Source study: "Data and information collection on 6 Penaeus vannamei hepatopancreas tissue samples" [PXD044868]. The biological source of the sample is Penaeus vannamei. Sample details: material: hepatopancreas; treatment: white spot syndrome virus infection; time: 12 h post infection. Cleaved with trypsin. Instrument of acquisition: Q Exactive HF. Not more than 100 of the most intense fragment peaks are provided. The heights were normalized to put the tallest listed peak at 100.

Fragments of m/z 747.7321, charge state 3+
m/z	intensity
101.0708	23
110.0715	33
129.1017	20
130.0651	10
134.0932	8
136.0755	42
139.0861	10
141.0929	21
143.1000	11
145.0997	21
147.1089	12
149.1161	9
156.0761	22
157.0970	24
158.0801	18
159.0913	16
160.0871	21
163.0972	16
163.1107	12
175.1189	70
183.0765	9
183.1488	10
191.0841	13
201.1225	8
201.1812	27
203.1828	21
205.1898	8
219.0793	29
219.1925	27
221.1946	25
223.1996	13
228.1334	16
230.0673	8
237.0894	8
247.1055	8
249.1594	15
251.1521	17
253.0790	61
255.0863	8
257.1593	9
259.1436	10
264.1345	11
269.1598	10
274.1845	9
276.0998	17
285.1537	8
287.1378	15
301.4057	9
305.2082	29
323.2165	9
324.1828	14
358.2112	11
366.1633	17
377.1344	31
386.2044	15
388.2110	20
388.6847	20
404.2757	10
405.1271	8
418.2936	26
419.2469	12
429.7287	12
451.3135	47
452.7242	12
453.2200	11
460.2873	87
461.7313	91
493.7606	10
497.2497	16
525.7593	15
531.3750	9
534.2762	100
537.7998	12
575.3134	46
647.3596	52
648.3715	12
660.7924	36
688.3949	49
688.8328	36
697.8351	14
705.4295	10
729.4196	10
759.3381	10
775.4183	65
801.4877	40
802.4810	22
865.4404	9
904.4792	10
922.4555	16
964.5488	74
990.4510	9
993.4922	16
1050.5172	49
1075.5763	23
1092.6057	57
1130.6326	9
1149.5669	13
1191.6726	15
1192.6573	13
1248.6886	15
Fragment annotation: 175.1189 = y1 | 274.1845 = y2 | 460.2873 = y4 | 575.3134 = y5 | 688.3949 = y6 | 801.4877 = y7 | 964.5488 = y8 | 1092.6057 = y9 | 1191.6726 = y10 | 1248.6886 = y11 | 534.2762 = b2 | 647.3596 = b3 | 775.4183 = b4 | 922.4555 = b5 | 993.4922 = b6 | 1050.5172 = b7 | 1149.5669 = b8 | 257.1593 = y2-17 | 1075.5763 = y9-17 | 537.7998 = y9-18(2+) | 228.1334 = internal AGV | 276.0998 = internal M[Oxidation]AG | 285.1537 = internal GVQ | 101.0708 = immonium Q | 136.0755 = immonium Y
Interpretation: [iTRAQ8plex]-NDIQM[Oxidation]AGVQYILDSVVR
Confidence: 99%
Modified residues: an iTRAQ 8-plex tag on the N-terminus and oxidation on M5
Elemental formula: C90[13C]7H161N26[15N]O31S
Error: -1.5 ppm
Bond coverage: 14 of 16
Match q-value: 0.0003
Source protein: Alpha-mannosidase (C7M84_021358, A0A3R7QZR3)
Species: Penaeus vannamei
Residues whose order the peaks leave open: N1-D2, S14-V15